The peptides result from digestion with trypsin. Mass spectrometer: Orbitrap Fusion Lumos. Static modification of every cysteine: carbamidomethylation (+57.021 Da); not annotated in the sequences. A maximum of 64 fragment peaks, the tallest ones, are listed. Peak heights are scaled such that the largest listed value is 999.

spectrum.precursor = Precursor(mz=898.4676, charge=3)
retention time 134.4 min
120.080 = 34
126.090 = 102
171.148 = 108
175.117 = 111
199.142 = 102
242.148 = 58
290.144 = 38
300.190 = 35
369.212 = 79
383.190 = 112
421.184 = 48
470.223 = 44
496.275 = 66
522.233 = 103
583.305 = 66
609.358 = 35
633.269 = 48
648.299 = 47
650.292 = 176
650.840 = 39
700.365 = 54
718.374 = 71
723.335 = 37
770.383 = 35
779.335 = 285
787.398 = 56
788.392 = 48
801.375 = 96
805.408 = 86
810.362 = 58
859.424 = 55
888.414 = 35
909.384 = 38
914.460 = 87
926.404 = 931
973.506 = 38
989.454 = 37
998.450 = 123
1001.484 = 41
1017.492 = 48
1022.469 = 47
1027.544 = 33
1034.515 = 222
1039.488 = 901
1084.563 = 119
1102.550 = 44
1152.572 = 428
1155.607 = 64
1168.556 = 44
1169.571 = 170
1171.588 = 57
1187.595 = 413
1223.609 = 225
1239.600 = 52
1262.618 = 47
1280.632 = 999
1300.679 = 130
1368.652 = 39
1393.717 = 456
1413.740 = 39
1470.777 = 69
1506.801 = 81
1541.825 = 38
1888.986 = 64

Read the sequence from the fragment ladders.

Precursor m/z 898.4676, charge 3+, neutral mass 2692.381 Da.

y series from the C-terminal end, starting value H2O + H+ (19.018):
y1 175.117: +156.099 = R
y2 290.144: +115.027 = D
y3 421.184: +131.040 = M
y4 522.233: +101.049 = T
y5 650.292: +128.059 = Q
y6 779.335: +129.043 = E
y7 926.404: +147.069 = F
y8 1039.488: +113.084 = L/I
y9 1152.572: +113.084 = L/I
y10 1223.609: +71.037 = A
y11 1280.632: +57.023 = G
y12 1393.717: +113.085 = L/I
y13 1506.801: +113.084 = L/I
y? 1888.986: +382.185 = residues left unassigned
Last y -> MH+ (whole peptide): 804.40 = residues left unassigned

The b series is read from the N-terminus and starts from a proton (1.007):
b2 199.142: +198.135 = perhaps V + V
b3 300.190: +101.048 = T
b? 718.374: +418.184 = residues left unassigned
b? 805.408: +87.034 = S
b? 1017.492: +212.084 = possibly D + P (order not shown)
b? 1187.595: +170.103 = possibly A + V, or G + L/I (order not shown)
b? 1300.679: +113.084 = L/I
b? 1470.777: +170.098 = possibly A + V, or G + L/I (order not shown)
b? 1541.825: +71.048 = A

So far the sequence reads [gap 198.135]T[gap 418.184]S[gap 212.084][gap 170.103]LLGALLFEQTMDR, with masses in place of the unread parts. Read L as L or I.

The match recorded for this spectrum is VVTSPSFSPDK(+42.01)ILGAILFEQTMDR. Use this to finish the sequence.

198.135 = VV (calculated 198.137)
418.184 = SPSF (calculated 418.185)
212.084 = PD (calculated 212.080)
170.103 = K(+42.01) (calculated 170.106)
Peptide mass: 2692.378 Da (calculated).

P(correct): 90%
Peaks accounted for:
m/z 175.117: y1 +R
m/z 290.144: y2 +D
m/z 421.184: y3 +M
m/z 522.233: y4 +T
m/z 650.292: y5 +Q
m/z 779.335: y6 +E
m/z 926.404: y7 +F
m/z 1039.488: y8 +L
m/z 1152.572: y9 +I
m/z 1223.609: y10 +A
m/z 1280.632: y11 +G
m/z 1393.717: y12 +L
m/z 1506.801: y13 +I
m/z 1888.986: y16 +PDK(+42.01)
m/z 199.142: b2 +VV
m/z 300.190: b3 +T
m/z 718.374: b7
m/z 805.408: b8 +S
m/z 1017.492: b10 +PD
m/z 1187.595: b11 +K(+42.01)
m/z 1300.679: b12 +I
m/z 650.840: b12^2+
m/z 1470.777: b14 +LG
m/z 1541.825: b15 +A
m/z 633.269: y5-NH3
m/z 909.384: y7-NH3
m/z 1022.469: y8-NH3
m/z 1262.618: y11-H2O
m/z 1239.600: y22-NH3^2+
m/z 369.212: b4-H2O
m/z 700.365: b7-H2O
m/z 787.398: b8-H2O
m/z 1169.571: b11-H2O
m/z 171.148: a2
m/z 242.148: int LGA
m/z 383.190: int PDK(+42.01)
m/z 470.223: int SPDK(+42.01)
m/z 496.275: int PDK(+42.01)I
m/z 609.358: int PDK(+42.01)IL
m/z 120.080: Imm-F
m/z 126.090: Imm-K(ac)-NH3